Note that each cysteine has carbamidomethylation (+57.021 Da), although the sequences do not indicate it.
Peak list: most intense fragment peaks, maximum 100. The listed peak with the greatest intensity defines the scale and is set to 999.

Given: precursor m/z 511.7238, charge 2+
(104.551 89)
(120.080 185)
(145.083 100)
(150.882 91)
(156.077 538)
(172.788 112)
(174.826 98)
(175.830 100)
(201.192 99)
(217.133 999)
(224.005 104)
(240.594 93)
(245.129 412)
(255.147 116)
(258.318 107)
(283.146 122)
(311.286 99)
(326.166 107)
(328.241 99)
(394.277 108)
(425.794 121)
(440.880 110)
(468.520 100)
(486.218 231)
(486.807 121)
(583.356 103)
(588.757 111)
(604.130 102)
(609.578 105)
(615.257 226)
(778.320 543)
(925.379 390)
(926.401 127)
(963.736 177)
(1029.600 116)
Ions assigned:
156.077 → y(1)+
255.147 → y(2)+
486.218 → y(4)+
615.257 → y(5)+
778.320 → y(6)+
245.129 → b(2)+
217.133 → a(2)+
120.080 → F immonium
First choice: PFYEACVH, probability 0.99
Mods: only the fixed ones | Chemical formula: C47H63N11O13S | Calculated monoisotopic mass: 1021.4328 Da | Precursor error: +0.3 ppm | Cleavages seen: 5 of 7 | Source protein: Mucin-2 (MUC2, Q02817) | Residues: 1070-1077 | Order not fixed by the main ion series: P1-F2, A5-C6

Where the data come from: The specimen is from Homo sapiens. The experiment used HCD for fragmentation.